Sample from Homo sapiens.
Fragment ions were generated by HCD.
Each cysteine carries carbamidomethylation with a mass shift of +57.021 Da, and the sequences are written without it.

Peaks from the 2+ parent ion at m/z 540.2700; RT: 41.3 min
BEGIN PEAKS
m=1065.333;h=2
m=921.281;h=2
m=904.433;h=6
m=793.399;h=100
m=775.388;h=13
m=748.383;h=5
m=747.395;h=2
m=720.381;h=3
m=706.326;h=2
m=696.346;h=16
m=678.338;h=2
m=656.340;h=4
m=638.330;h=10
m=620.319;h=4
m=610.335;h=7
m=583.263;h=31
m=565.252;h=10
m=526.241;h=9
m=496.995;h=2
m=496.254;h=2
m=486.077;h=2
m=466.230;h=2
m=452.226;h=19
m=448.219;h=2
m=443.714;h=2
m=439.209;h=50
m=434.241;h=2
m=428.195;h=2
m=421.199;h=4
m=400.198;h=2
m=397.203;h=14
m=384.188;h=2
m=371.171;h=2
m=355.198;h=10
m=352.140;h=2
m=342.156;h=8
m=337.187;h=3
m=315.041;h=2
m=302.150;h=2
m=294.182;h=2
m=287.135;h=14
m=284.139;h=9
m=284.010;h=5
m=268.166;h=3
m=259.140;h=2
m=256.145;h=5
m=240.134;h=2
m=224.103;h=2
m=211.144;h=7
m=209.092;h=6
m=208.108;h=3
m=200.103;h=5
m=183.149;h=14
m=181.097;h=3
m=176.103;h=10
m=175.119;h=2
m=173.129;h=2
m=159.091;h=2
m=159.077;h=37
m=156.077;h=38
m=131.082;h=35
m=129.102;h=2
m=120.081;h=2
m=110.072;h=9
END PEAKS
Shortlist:
1) SAQPLGSPWH (0.99)
Calculated monoisotopic mass: 1078.5196 Da
Protein match: SHC-transforming protein 4 (SHC4, Q6S5L8)
Location: 483-492
Taxon: Homo sapiens
Measured neutral mass: 1078.525 Da
Order taken from the database: S1-A2
Assignments:
BEGIN PEAKS
m=1065.333;h=2 unassigned
m=921.281;h=2 unassigned
m=904.433;h=6 y(8)-17
m=793.399;h=100 y(7)
m=775.388;h=13 y(7)-18
m=748.383;h=5 unassigned
m=747.395;h=2 unassigned
m=720.381;h=3 unassigned
m=706.326;h=2 unassigned
m=696.346;h=16 y(6)
m=678.338;h=2 y(6)-18
m=656.340;h=4 unassigned
m=638.330;h=10 internal PLGSPW
m=620.319;h=4 unassigned
m=610.335;h=7 unassigned
m=583.263;h=31 y(5)
m=565.252;h=10 y(5)-18
m=526.241;h=9 y(4)
m=496.995;h=2 unassigned
m=496.254;h=2 unassigned
m=486.077;h=2 unassigned
m=466.230;h=2 unassigned
m=452.226;h=19 y(8)-18^2
m=448.219;h=2 unassigned
m=443.714;h=2 unassigned
m=439.209;h=50 y(3)
m=434.241;h=2 unassigned
m=428.195;h=2 internal GSPW
m=421.199;h=4 y(3)-18
m=400.198;h=2 unassigned
m=397.203;h=14 y(7)^2
m=384.188;h=2 b(4)
m=371.171;h=2 internal SPW
m=355.198;h=10 internal PLGS
m=352.140;h=2 unassigned
m=342.156;h=8 y(2)
m=337.187;h=3 unassigned
m=315.041;h=2 unassigned
m=302.150;h=2 unassigned
m=294.182;h=2 unassigned
m=287.135;h=14 b(3)
m=284.139;h=9 internal PW
m=284.010;h=5 unassigned
m=268.166;h=3 internal PLG
m=259.140;h=2 a(3)
m=256.145;h=5 internal PW-28
m=240.134;h=2 unassigned
m=224.103;h=2 unassigned
m=211.144;h=7 internal PL
m=209.092;h=6 unassigned
m=208.108;h=3 unassigned
m=200.103;h=5 internal AQ
m=183.149;h=14 internal PL-28
m=181.097;h=3 unassigned
m=176.103;h=10 unassigned
m=175.119;h=2 unassigned
m=173.129;h=2 unassigned
m=159.091;h=2 imm. W
m=159.077;h=37 b(2)
m=156.077;h=38 y(1)
m=131.082;h=35 a(2)
m=129.102;h=2 unassigned
m=120.081;h=2 unassigned
m=110.072;h=9 imm. H
END PEAKS